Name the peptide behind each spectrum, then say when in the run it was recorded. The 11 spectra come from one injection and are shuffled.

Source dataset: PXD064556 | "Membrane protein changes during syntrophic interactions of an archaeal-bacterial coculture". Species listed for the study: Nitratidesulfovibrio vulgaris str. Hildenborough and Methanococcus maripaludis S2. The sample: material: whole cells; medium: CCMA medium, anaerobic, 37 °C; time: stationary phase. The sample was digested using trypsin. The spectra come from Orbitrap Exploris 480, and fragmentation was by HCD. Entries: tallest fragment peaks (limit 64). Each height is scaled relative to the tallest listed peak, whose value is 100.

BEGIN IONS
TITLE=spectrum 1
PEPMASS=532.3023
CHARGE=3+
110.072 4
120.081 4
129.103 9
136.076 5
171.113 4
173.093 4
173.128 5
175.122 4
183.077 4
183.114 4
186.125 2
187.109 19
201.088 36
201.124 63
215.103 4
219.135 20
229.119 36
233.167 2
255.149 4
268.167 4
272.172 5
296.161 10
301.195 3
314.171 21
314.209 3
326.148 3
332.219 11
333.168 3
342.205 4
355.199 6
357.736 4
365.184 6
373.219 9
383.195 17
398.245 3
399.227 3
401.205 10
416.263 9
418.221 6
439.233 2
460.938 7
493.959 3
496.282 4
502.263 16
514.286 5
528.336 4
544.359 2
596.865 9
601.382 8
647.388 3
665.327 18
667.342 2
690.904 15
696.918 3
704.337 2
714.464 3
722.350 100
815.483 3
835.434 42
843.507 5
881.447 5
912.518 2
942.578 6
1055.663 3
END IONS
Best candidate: DVSTHLVEIGKGLAR
Estimated confidence: 99%
Peak annotations: 110.072 (imm(H)); 175.122 (y1); 187.109 (a2); 215.103 (b2); 301.195 (y6 2+); 357.736 (y7 2+); 416.263 (y4); 460.938 (y13 3+); 493.959 (y14 3+); 528.336 (y10 2+); 544.359 (y5); 596.865 (y11 2+); 601.382 (y6); 647.388 (y12 2+); 690.904 (y13 2+); 714.464 (y7); 843.507 (y8); 881.447 (b8); 942.578 (y9); 1055.663 (y10)
Apparently also in the isolation window: DLLGYETPR, charge 2, m/z 532.28; its peaks: 229.119 (b2); 272.172 (y2); 342.205 (b3); 373.219 (y3); 399.227 (b4); 502.263 (y4); 665.327 (y5); 722.350 (y6); 835.434 (y7)
Elution time: 26.6 minutes

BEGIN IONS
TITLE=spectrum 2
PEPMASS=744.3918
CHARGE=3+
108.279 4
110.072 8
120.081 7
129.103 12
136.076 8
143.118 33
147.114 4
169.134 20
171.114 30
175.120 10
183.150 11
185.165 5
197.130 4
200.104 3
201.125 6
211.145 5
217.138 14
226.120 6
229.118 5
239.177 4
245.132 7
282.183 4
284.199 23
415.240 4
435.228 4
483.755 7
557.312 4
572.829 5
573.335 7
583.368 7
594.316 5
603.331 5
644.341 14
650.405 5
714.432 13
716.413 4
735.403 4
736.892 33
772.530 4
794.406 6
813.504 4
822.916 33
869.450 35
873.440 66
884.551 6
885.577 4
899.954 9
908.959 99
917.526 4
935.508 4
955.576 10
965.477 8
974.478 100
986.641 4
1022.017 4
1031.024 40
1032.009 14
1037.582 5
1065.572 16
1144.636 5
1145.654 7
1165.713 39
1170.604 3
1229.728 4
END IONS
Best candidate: AVIMATGDWVGERELPMSLR
Estimated confidence: 90%
Peak annotations: 143.118 (a2); 171.114 (b2); 175.120 (y1); 183.150 (int(LP-CO)); 201.125 (int(SL)); 211.145 (int(LP)); 245.132 (y4-NH3 2+); 284.199 (b3); 415.240 (b4); 594.316 (y10 2+); 603.331 (y5); 644.341 (b7); 716.413 (y6); 736.892 (y12 2+); 794.406 (y13 2+); 822.916 (y14 2+); 873.440 (y15 2+); 899.954 (y16-H2O 2+); 908.959 (y16 2+); 965.477 (y17-H2O 2+); 974.478 (y17 2+); 1022.017 (y18-H2O 2+); 1031.024 (y18 2+); 1170.604 (y10-NH3)
Apparently also in the isolation window: RTVAESPQPVPIAAVGQLLQR, charge 3, m/z 744.10; its peaks: 714.432 (y6); 813.504 (y7); 869.450 (b8); 955.576 (y9); 1065.572 (b10); 1165.713 (y11)
Elution time: 35.3 minutes

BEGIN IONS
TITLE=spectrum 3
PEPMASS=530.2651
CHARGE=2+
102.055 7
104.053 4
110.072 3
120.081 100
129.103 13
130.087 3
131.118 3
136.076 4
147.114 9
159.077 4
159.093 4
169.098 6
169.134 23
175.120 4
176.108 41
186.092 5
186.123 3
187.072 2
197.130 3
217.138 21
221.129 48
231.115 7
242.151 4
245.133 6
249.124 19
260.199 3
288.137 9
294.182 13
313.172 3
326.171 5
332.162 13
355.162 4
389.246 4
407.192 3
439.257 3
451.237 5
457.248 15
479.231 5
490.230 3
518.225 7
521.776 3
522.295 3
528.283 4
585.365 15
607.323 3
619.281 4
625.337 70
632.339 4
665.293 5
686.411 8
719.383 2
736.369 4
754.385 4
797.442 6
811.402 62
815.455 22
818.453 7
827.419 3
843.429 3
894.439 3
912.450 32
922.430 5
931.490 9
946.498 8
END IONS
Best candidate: FTGEPAYFK
Estimated confidence: 99%
Peak annotations: 102.055 (imm(E)); 120.081 (imm(F)); 129.103 (y1-H2O); 130.087 (y1-NH3); 136.076 (imm(Y)); 147.114 (y1); 159.077 (int(TG)); 169.098 (int(PA)); 187.072 (int(GE)); 221.129 (a2); 231.115 (b2-H2O); 249.124 (b2); 288.137 (b3-H2O); 294.182 (y2); 313.172 (y5 2+); 332.162 (int(PAY)); 355.162 (int(GEPA)); 457.248 (y3); 479.231 (int(PAYF)); 528.283 (y4); 625.337 (y5); 736.369 (y6-H2O); 754.385 (y6); 811.402 (y7); 894.439 (y8-H2O); 912.450 (y8)
Elution time: 24.1 minutes

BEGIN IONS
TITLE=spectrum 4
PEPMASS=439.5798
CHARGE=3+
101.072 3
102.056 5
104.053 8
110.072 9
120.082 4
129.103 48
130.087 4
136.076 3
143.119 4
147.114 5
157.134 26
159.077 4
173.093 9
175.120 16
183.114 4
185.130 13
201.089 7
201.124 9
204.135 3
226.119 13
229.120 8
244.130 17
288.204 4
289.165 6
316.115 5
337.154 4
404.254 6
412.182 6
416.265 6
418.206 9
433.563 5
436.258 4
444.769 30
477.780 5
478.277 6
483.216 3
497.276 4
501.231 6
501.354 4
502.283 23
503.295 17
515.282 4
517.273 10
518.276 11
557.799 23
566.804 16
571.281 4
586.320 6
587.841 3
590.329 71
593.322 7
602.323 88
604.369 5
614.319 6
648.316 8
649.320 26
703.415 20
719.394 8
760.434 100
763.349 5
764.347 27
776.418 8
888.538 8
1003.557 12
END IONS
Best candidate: IAEDKGISSQLR
Estimated confidence: 99%
Peak annotations: 101.072 (imm(Q)); 102.056 (imm(E)); 157.134 (a2); 173.093 (int(AE-CO)); 175.120 (y1); 183.114 (int(IS-H2O)); 185.130 (b2); 201.089 (int(AE)); 201.124 (int(IS)); 244.130 (int(DK)); 288.204 (y2); 316.115 (int(AED)); 416.265 (y3); 436.258 (y8-NH3 2+); 444.769 (y8 2+); 502.283 (y9 2+); 503.295 (y4); 557.799 (y10-H2O 2+); 566.804 (y10 2+); 586.320 (a6); 590.329 (y5); 593.322 (y11-H2O 2+); 602.323 (y11 2+); 614.319 (b6); 703.415 (y6); 760.434 (y7); 888.538 (y8); 1003.557 (y9)
Apparently also in the isolation window: TGDSISIGK, charge 2, m/z 439.24; its peaks: 147.114 (y1); 159.077 (b2); 204.135 (y2); 404.254 (y4); 604.369 (y6); 719.394 (y7); 776.418 (y8)
Elution time: 13.7 minutes

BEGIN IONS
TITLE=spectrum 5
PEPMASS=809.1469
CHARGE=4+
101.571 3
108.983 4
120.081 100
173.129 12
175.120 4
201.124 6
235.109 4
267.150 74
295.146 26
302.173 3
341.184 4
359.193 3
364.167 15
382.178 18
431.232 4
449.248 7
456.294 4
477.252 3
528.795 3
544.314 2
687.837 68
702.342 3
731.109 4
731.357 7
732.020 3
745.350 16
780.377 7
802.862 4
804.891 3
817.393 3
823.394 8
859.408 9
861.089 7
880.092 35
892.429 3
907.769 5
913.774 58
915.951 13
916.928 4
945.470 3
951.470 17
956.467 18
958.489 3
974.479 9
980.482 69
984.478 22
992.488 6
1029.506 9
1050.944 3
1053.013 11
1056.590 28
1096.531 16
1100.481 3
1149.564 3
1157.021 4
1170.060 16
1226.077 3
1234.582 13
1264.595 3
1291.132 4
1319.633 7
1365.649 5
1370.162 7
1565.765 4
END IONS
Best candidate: FFSLTGLEFSHHLIDDFRDPAYYTWR
Estimated confidence: 99%
Peak annotations: 120.081 (imm(F)); 173.129 (int(SL-CO)); 175.120 (y1); 201.124 (int(SL)); 235.109 (int(FS)); 267.150 (a2); 295.146 (b2); 302.173 (int(SLT)); 359.193 (int(SLTG)); 364.167 (b3-H2O); 382.178 (b3); 477.252 (b4-H2O); 687.837 (y10 2+); 702.342 (b12 2+); 731.357 (y17 3+); 745.350 (y11 2+); 780.377 (y18 3+); 802.862 (y12 2+); 804.891 (precursor-NH3 4+); 823.394 (y19 3+); 859.408 (y6); 861.089 (y20 3+); 880.092 (y21 3+); 913.774 (y22 3+); 915.951 (y14 2+); 951.470 (y23 3+); 956.467 (y7); 980.482 (y24 3+); 984.478 (y15 2+); 1029.506 (y25 3+); 1053.013 (y16 2+); 1096.531 (y17 2+); 1170.060 (y18 2+); 1226.077 (y19-NH3 2+); 1234.582 (y19 2+); 1291.132 (y20 2+); 1319.633 (y21 2+); 1370.162 (y22 2+)
Elution time: 45.2 minutes

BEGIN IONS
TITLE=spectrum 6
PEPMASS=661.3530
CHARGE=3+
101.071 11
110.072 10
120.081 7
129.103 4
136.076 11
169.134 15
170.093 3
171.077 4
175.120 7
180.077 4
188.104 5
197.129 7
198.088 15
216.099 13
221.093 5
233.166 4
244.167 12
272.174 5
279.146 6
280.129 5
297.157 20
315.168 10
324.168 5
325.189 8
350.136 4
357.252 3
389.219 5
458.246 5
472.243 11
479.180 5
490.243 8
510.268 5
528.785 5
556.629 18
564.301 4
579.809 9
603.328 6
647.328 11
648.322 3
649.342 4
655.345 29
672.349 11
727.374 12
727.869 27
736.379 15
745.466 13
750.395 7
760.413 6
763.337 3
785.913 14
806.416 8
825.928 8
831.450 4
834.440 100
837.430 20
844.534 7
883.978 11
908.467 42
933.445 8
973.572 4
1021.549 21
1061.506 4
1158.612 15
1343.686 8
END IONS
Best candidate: QSVPVQGQHLASFLWER
Estimated confidence: 99%
Peak annotations: 101.071 (a1); 110.072 (imm(H)); 120.081 (imm(F)); 169.134 (int(VP-CO)); 175.120 (y1); 188.104 (a2); 197.129 (int(VP)); 198.088 (b2-H2O); 216.099 (b2); 297.157 (b3-H2O); 315.168 (b3); 325.189 (int(PVQ)); 472.243 (b9-H2O 2+); 490.243 (y3); 510.268 (int(PVQGQ)); 528.785 (b10-H2O 2+); 556.629 (y14 3+); 564.301 (b11-H2O 2+); 579.809 (y9 2+); 603.328 (y4); 647.328 (int(PVQGQH)); 655.345 (precursor-H2O 3+); 672.349 (y11 2+); 727.374 (y12-H2O 2+); 727.869 (y12-NH3 2+); 736.379 (y12 2+); 750.395 (y5); 785.913 (y13 2+); 806.416 (b8-H2O); 825.928 (y14-NH3 2+); 834.440 (y14 2+); 837.430 (y6); 883.978 (y15 2+); 908.467 (y7); 1021.549 (y8); 1158.612 (y9); 1343.686 (y11)
Apparently also in the isolation window: YGEEVGAFIIPK, charge 2, m/z 661.86; its peaks: 221.093 (b2); 244.167 (y2); 350.136 (b3); 357.252 (y3); 479.180 (b4); 745.466 (y7); 844.534 (y8); 973.572 (y9)
Elution time: 32.8 minutes

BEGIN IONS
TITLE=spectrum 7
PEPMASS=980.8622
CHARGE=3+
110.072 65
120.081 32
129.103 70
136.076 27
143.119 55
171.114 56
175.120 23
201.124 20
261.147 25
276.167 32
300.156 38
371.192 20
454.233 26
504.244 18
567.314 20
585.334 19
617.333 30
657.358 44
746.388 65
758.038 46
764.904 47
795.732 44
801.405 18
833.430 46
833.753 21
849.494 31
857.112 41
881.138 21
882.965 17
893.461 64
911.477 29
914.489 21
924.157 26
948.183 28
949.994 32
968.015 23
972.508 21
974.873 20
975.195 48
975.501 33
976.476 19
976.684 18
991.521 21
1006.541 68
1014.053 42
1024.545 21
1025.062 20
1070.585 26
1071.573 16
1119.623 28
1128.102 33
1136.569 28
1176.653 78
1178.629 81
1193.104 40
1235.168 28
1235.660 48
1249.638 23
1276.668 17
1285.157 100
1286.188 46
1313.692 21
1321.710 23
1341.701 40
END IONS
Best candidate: VAEATLTDIKAALDSGAHGIIFPMIETR
Estimated confidence: 99%
Peak annotations: 110.072 (imm(H)); 120.081 (imm(F)); 143.119 (a2); 171.114 (b2); 175.120 (y1); 276.167 (y2); 300.156 (b3); 371.192 (b4); 454.233 (b5-H2O); 567.314 (b6-H2O); 585.334 (b6); 657.358 (y11 2+); 746.388 (y6); 764.904 (y14 2+); 801.405 (b8); 881.138 (y25 3+); 882.965 (b18 2+); 893.461 (y7); 911.477 (b19 2+); 914.489 (b9); 924.157 (y26 3+); 949.994 (y18 2+); 968.015 (b20 2+); 975.195 (precursor-NH3 3+); 1006.541 (y8); 1014.053 (y19 2+); 1024.545 (b21 2+); 1070.585 (y20 2+); 1119.623 (y9); 1128.102 (y21 2+); 1176.653 (y10); 1178.629 (y22 2+); 1235.168 (y23 2+); 1235.660 (y23 2+ iso1); 1276.668 (y24-H2O 2+); 1313.692 (y11)
Elution time: 45.4 minutes

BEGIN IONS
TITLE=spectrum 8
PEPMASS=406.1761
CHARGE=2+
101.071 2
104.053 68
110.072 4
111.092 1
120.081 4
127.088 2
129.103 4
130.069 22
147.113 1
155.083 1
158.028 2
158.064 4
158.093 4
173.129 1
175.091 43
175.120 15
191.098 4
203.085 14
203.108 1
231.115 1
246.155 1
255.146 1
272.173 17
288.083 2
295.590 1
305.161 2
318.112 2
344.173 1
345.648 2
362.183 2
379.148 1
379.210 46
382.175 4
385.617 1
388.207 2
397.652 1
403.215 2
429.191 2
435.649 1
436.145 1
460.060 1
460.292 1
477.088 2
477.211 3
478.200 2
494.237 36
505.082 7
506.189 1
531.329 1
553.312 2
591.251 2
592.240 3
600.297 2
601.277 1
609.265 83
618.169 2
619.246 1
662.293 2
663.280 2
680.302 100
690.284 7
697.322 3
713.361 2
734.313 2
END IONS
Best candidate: MADDGFR
Estimated confidence: 99%
Peak annotations: 104.053 (imm(M)); 120.081 (imm(F)); 158.093 (y1-NH3); 175.091 (a2); 175.120 (y1); 203.085 (b2); 288.083 (int(DDG)); 305.161 (y2-NH3); 318.112 (b3); 362.183 (y3-NH3); 379.210 (y3); 477.211 (y4-NH3); 494.237 (y4); 591.251 (y5-H2O); 592.240 (y5-NH3); 609.265 (y5); 662.293 (y6-H2O); 663.280 (y6-NH3); 680.302 (y6)
Elution time: 13.3 minutes

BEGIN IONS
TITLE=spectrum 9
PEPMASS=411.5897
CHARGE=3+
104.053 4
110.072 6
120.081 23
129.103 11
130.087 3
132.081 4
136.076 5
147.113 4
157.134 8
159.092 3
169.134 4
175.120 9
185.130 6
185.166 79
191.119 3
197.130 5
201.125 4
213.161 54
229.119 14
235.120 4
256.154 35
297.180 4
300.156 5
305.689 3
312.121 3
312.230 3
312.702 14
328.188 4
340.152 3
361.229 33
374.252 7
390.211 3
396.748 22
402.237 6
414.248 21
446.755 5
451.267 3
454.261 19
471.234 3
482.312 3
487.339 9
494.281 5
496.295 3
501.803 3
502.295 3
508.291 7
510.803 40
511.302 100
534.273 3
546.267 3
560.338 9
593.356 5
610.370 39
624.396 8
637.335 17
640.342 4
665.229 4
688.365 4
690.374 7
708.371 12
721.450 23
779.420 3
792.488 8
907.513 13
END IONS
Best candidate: LVIDAPHIARK
Estimated confidence: 99%
Peak annotations: 110.072 (imm(H)); 129.103 (y1-H2O); 130.087 (y1-NH3); 147.113 (y1); 157.134 (int(IA-CO)); 185.130 (int(IA)); 185.166 (a2); 201.125 (int(ID-CO)); 213.161 (b2); 229.119 (int(ID)); 235.120 (int(PH)); 300.156 (int(IDA)); 312.702 (y5 2+); 328.188 (int(VID)); 361.229 (y6 2+); 374.252 (y3); 396.748 (y7 2+); 454.261 (y8 2+); 487.339 (y4); 501.803 (y9-H2O 2+); 502.295 (y9-NH3 2+); 510.803 (y9 2+); 560.338 (y10 2+); 624.396 (y5); 721.450 (y6); 792.488 (y7); 907.513 (y8)
Apparently also in the isolation window: LVVPPAAR, charge 2, m/z 411.77; its peaks: 175.120 (y1); 312.230 (b3); 414.248 (y4); 511.302 (y5); 610.370 (y6)
Elution time: 16.6 minutes

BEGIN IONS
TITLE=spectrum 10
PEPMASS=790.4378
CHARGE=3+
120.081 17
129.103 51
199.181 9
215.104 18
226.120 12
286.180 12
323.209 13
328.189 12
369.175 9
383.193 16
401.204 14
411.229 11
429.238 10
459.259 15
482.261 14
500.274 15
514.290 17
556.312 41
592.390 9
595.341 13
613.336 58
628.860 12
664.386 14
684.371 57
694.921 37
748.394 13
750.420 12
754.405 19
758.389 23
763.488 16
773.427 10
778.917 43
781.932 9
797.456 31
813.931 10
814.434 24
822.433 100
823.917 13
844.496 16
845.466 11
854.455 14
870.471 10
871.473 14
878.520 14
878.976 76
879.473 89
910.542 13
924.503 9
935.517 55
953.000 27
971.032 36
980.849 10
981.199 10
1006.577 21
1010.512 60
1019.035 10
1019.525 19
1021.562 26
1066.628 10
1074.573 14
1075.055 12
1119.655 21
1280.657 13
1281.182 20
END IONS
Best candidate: VDLTALISGGDAHLQDFTIVRK
Estimated confidence: 99%
Peak annotations: 120.081 (imm(F)); 129.103 (y1-H2O); 215.104 (b2); 286.180 (int(LTA)); 328.189 (b3); 401.204 (int(DLTA)); 411.229 (b4-H2O); 429.238 (b4); 482.261 (b5-H2O); 500.274 (b5); 628.860 (y10 2+); 664.386 (y11 2+); 763.488 (y6); 778.917 (y14 2+); 822.433 (y15 2+); 870.471 (y16-NH3 2+); 878.520 (y7); 878.976 (y16 2+); 879.473 (y16 2+ iso1); 935.517 (y17 2+); 971.032 (y18 2+); 1006.577 (y8); 1021.562 (y19 2+); 1119.655 (y9)
Elution time: 39.7 minutes

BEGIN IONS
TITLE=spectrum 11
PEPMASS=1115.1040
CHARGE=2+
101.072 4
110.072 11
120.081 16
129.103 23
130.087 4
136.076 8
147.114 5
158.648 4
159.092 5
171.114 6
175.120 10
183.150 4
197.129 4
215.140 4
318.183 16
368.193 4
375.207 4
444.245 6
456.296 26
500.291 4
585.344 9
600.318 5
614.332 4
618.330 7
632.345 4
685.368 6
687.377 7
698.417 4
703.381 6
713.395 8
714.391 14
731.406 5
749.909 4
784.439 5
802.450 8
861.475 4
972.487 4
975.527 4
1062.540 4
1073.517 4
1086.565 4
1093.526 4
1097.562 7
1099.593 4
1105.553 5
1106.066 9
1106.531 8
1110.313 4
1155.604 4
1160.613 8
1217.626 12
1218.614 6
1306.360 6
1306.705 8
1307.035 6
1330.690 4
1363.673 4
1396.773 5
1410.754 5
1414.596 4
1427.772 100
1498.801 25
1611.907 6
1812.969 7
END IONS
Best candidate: AVFVGGSLAPLGGQNYLEPLAR
Estimated confidence: 90%
Peak annotations: 101.072 (imm(Q)); 120.081 (imm(F)); 136.076 (imm(Y)); 171.114 (b2); 175.120 (y1); 318.183 (b3); 456.296 (y4); 585.344 (y5); 600.318 (b7-H2O); 618.330 (b7); 698.417 (y6); 713.395 (b8-H2O); 714.391 (y13 2+); 731.406 (b8); 749.909 (y14 2+); 784.439 (b9-H2O); 802.450 (b9); 861.475 (y7); 975.527 (y8); 1086.565 (y9-NH3); 1160.613 (y10); 1217.626 (y11); 1410.754 (y13-NH3); 1427.772 (y13); 1498.801 (y14); 1611.907 (y15); 1812.969 (y18)
Elution time: 41.0 minutes